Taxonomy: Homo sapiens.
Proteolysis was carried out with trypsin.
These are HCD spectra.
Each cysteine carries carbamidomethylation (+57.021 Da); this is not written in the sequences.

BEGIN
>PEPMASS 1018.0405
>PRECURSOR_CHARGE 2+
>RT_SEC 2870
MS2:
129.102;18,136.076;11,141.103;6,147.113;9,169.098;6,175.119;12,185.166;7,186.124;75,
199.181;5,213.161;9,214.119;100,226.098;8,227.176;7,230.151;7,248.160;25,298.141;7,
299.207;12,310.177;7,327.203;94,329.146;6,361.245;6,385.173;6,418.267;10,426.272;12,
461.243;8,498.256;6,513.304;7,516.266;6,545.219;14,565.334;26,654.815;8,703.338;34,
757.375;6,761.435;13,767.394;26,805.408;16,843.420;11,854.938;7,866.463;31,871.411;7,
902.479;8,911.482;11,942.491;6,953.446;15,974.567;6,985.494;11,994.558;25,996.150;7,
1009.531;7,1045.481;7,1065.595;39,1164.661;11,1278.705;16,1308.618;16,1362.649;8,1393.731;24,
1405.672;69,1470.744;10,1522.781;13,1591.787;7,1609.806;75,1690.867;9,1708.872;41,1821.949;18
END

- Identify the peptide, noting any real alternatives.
  * NVLVSEDNVAKVSDFGLTK - very strong

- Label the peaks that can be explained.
  129.102,y1-H2O
147.113,y1
185.166,VL-CO internal
186.124,a2
213.161,VL internal
214.119,b2
230.151,y2-H2O
248.160,y2
299.207,a3
310.177,b3-NH3
327.203,b3
329.146,DNV internal
361.245,y3
418.267,y4
426.272,b4
513.304,b5
565.334,y5
757.375,b7
767.394,y7
805.408,y15^2
843.420,a8
854.938,y16^2
866.463,y8
871.411,b8
902.479,y17-H2O^2
911.482,y17^2
994.558,y9
1009.531,parent-NH3^2
1065.595,y10
1164.661,y11
1278.705,y12
1393.731,y13
1470.744,b14
1522.781,y14
1591.787,y15-H2O
1609.806,y15
1690.867,y16-H2O
1708.872,y16
1821.949,y17

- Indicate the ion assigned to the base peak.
  m/z 214.119 corresponds to b2, i.e. the first 2 residues (NV), charge 1+.

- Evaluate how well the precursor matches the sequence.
  A theoretical m/z of 1018.0389 puts the error at +1.5 ppm.